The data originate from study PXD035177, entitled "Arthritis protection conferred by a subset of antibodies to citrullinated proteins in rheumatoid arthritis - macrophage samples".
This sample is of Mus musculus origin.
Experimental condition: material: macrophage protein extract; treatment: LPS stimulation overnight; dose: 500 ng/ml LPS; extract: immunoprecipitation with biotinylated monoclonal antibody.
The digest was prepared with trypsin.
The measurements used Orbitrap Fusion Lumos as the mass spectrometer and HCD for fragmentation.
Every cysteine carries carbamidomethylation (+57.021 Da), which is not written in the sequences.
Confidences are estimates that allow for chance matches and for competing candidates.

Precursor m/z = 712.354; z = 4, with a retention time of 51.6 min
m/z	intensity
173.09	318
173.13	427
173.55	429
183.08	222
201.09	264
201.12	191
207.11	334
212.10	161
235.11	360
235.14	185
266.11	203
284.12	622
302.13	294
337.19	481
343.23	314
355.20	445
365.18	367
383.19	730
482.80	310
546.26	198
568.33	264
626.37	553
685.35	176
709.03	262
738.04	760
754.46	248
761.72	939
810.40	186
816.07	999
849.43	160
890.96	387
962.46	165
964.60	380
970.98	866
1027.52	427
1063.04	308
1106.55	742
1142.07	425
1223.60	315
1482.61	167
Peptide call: EATVYASALCCVDRDGNPIKPWPVK (almost certain, 99%)
Mods: only the fixed ones; Calculated monoisotopic mass: 2845.3891 Da; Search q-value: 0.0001; Species: Mus musculus; Order taken from the database: E1-A2, C11-D15, G16-N17, P18-I19, P21-W22, P23-K25
Peak labels: a(2) (173.09), internal-TV-28 (173.13), b(2)-18 (183.08), b(2) (201.09), internal-TV (201.12), internal-YA-28 (207.11), internal-NP (212.10), internal-YA (235.11), b(3)-18 (284.12), b(3) (302.13), y(3) (343.23), b(4)-18 (383.19), y(8)^2 (482.80), b(5)-18 (546.26), y(10)^2 (568.33), y(5) (626.37), y(17)^3 (685.35), y(18)^3 (709.03), y(19)^3 (738.04), y(6) (754.46), y(20)^3 (761.72), y(21)^3 (816.07), y(15)^2 (890.96), y(16)-17^2 (962.46), y(8) (964.60), y(16)^2 (970.98), y(17)^2 (1027.52), y(18)^2 (1063.04), y(19)^2 (1106.55), y(20)^2 (1142.07), y(21)^2 (1223.60)